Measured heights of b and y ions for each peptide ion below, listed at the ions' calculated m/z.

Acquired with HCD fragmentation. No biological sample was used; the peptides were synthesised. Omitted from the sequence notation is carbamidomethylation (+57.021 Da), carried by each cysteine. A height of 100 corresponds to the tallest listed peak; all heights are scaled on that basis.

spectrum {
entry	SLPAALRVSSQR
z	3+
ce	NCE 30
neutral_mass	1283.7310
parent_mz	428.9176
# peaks
175.1190  5 [y1],
201.1234  6 [b2],
303.1775  1 [y2],
390.2096  1 [y3],
423.2512  2 [y7^2],
458.7698  21 [y8^2],
477.2416  1 [y4],
494.2883  45 [y9^2],
542.8147  100 [y10^2],
576.3100  2 [y5]
}

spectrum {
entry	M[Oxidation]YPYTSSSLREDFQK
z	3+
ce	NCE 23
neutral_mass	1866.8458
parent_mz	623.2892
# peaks
147.1128  2 [y1],
311.1060  20 [b2],
422.2398  1 [y3],
555.2829  1 [y9^2],
598.7990  2 [y10^2],
649.3228  9 [y11^2],
730.8544  5 [y12^2],
779.3808  100 [y13^2],
860.9125  2 [y14^2]
}

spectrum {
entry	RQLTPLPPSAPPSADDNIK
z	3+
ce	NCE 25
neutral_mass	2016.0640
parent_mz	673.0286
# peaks
147.1128  3 [y1],
298.6794  2 [b5^2],
355.2214  2 [b6^2],
374.2398  1 [y3],
403.7478  10 [b7^2],
430.2114  4 [y8^2],
452.2742  3 [b8^2],
478.7378  63 [y9^2],
489.2667  1 [y4],
495.7902  2 [b9^2],
499.2987  4 [b4],
514.2563  2 [y10^2],
531.3087  3 [b10^2],
579.8351  2 [b11^2],
604.2937  1 [y5],
606.2988  3 [y12^2],
654.8251  85 [y13^2],
675.3308  1 [y6],
709.4355  100 [b6],
762.3629  2 [y7],
806.4883  1 [b7],
859.4156  15 [y8],
956.4683  42 [y9],
990.5731  3 [b9],
1027.5055  3 [y10],
1061.6102  25 [b10],
1114.5375  4 [y11],
1211.5902  15 [y12],
1308.6431  2 [y13]
}

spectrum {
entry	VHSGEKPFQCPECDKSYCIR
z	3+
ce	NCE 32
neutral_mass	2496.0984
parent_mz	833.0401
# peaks
175.1190  13 [y1],
237.1346  88 [b2],
324.1666  22 [b3],
510.2307  10 [b5],
638.3256  11 [b6],
664.2921  33 [y10^2],
698.3290  14 [y5],
744.3074  20 [y11^2],
826.4240  24 [y6],
930.3973  53 [y14^2],
941.4509  11 [y7],
994.4448  23 [y15^2],
1087.4768  27 [y17^2],
1101.4816  17 [y8],
1130.9928  100 [y18^2],
1327.5769  52 [y10],
1487.6075  19 [y11]
}

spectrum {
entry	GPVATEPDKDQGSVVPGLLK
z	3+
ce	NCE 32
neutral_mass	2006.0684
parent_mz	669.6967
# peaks
147.1128  34 [y1],
155.0815  73 [b2],
254.1499  35 [b3],
260.1969  21 [y2],
325.1870  17 [b4],
499.3057  7 [y10^2],
527.3552  100 [y5],
555.2773  11 [b6],
620.8666  7 [y12^2],
626.4236  19 [y6],
652.3301  5 [b7],
678.3801  15 [y13^2],
725.4920  5 [y7],
726.9065  74 [y14^2],
841.9516  17 [y16^2],
869.5455  18 [y9],
877.4702  35 [y17^2],
927.0044  9 [y18^2],
1112.6310  13 [y11]
}